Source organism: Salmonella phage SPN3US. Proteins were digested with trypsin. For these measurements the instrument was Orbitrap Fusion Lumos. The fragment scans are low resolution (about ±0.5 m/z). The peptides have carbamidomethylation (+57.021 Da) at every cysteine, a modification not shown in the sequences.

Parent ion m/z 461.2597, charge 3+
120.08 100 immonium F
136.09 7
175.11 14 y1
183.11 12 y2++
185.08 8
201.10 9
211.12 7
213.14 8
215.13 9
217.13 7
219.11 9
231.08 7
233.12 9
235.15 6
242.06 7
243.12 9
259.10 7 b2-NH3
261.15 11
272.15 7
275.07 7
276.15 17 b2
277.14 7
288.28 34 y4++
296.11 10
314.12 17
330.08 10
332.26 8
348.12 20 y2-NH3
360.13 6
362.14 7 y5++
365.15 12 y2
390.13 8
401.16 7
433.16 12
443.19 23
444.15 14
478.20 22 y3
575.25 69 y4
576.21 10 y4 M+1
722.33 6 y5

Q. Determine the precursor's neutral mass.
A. Applying (m/z − 1.00728) × 3 yields 1380.757 Da.

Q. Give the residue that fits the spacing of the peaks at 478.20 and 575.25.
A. Gap 97.05: proline (P), residue mass 97.05.

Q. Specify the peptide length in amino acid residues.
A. Peptide length = 11 residues.

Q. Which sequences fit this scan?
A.
1. FQLSLAFPLW(+3.99)R | 90%

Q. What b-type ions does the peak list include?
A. b2.

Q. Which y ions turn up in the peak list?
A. y1, y2, y3, y4 and y5.